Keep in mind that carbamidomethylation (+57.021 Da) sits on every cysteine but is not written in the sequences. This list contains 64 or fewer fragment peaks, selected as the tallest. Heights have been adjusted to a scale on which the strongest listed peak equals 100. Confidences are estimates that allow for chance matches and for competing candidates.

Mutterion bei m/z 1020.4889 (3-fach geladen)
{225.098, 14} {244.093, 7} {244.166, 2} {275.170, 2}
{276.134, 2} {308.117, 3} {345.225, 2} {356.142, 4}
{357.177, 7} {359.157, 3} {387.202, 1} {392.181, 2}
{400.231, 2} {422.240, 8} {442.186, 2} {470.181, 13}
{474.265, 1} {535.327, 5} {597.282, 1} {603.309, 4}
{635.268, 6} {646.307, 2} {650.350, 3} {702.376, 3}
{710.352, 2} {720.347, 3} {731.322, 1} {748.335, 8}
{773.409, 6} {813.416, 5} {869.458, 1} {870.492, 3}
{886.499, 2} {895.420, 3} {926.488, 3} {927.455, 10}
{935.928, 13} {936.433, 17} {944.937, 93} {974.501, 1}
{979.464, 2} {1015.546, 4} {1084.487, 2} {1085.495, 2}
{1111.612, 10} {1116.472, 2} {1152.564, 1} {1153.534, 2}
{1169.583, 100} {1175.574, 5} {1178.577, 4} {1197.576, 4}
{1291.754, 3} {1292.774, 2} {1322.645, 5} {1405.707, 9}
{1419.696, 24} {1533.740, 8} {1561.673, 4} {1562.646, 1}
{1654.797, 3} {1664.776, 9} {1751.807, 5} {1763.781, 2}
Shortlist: {"(carb)-DRTGVVTDGVKHSMNPFCEIAVEEAVR": "90%"}
Modifications: carbamylation on the N-terminus
Elemental formula: C128H207N39O44S2
Calculated monoisotopic mass: 3058.4601 Da
Explained intensity: 48%
Cleavages seen: 14 of 26
From protein: Electron transfer flavoprotein subunit beta (ETFB, P38117)
Position in protein: 25-51
Neutral mass: 3058.445 Da
Residues the ladder does not order: D1-K11, A25-R27
Assigned peaks: 225.10 -> int HS; 345.23 -> y3; 356.14 -> int HSM; 470.18 -> int HSMN; 474.27 -> y4; 603.31 -> y5; 702.38 -> y6; 710.35 -> y12^2; 773.41 -> y7; 886.50 -> y8; 935.93 -> y16-H2O^2; 936.43 -> y16-NH3^2; 944.94 -> y16^2; 1015.55 -> y9; 1175.57 -> y10; 1322.65 -> y11; 1419.70 -> y12; 1533.74 -> y13; 1664.78 -> y14; 1751.81 -> y15

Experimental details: Organism of origin: Homo sapiens. Fragmented using HCD.